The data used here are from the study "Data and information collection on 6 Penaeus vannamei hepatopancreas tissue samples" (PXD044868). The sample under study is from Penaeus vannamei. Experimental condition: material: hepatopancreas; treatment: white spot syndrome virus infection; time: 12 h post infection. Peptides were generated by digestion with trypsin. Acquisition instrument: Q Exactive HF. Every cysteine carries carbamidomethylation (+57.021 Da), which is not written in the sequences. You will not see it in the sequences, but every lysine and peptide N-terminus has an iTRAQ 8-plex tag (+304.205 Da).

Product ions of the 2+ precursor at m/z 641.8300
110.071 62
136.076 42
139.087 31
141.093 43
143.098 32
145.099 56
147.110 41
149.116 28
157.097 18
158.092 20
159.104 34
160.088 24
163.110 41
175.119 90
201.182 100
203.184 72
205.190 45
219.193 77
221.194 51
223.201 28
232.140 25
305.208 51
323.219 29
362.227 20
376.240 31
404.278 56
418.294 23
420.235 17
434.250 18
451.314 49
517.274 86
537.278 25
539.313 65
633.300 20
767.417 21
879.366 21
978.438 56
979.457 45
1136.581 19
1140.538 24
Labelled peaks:
y_1+ 175.12
y_2+ 232.14
y_7+ 879.37
b_1+ 404.28
y_1-NH3+ 158.09
Top candidate: VQMQMEGR
Estimated confidence: high, 90%
Mods: only the fixed ones; Matched intensity: 13%; Backbone bonds with an ion: 3 of 7; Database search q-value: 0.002; Neutral mass: 1281.645 Da